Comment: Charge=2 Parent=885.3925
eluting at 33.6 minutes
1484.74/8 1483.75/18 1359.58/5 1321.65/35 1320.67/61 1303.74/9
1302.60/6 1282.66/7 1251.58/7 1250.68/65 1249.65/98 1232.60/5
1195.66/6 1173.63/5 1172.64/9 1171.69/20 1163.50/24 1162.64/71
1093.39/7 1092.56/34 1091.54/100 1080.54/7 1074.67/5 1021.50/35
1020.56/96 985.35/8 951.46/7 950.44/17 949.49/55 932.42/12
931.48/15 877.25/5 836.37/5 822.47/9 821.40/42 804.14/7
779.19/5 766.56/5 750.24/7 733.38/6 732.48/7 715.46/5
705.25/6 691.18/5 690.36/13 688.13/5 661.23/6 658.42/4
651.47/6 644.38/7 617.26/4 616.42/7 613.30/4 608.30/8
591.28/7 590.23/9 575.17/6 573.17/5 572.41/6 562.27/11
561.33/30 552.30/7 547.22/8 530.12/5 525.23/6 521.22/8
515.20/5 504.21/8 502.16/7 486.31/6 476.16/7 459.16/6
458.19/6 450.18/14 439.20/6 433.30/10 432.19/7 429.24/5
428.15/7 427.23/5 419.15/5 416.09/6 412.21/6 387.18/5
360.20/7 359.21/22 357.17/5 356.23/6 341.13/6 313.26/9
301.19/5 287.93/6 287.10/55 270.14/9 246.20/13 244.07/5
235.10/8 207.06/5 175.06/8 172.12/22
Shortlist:
- NGDYASAAAQMESDIAR (confidence 0.99)
Calculated mass: 1768.7686 Da | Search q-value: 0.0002
Peak identities: 175.06: y1, 246.20: y2, 359.21: y3, 561.33: y5, 690.36: y6, 949.49: y8, 1020.56: y9, 1091.54: y10, 1162.64: y11, 1249.65: y12, 1320.67: y13, 1483.75: y14, 172.12: b2, 287.10: b3, 450.18: b4, 521.22: b5, 608.30: b6, 1080.54: b11, 1232.60: y12-17, 1302.60: y13-18, 1303.74: y13-17, 270.14: b3-17, 432.19: b4-18, 433.30: b4-17, 504.21: b5-17, 590.23: b6-18, 661.23: b7-18, 821.40: y7 or b9, 931.48: b10-18 or y8-18, 360.20: y3 M+1, 562.27: y5 M+1, 691.18: y6 M+1, 950.44: y8 M+1, 1021.50: y9 M+1, 1092.56: y10 M+1, 1163.50: y11 M+1, 1250.68: y12 M+1, 1321.65: y13 M+1, 1484.74: y14 M+1

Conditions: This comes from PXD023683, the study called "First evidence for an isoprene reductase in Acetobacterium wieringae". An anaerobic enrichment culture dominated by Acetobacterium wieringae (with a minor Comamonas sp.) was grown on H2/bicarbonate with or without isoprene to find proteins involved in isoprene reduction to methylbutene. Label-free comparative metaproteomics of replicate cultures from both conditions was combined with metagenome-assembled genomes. Sample conditions: organism: enrichment culture (Acetobacterium wieringae and Comamonas sp.); material: cells; medium: H2/bicarbonate minimal medium; treatment: isoprene; time: 10 days. Proteolysis: trypsin. MS/MS on Orbitrap Fusion Lumos, fragmentation by HCD. Low-resolution MS/MS; allow 0.5 m/z on fragment masses.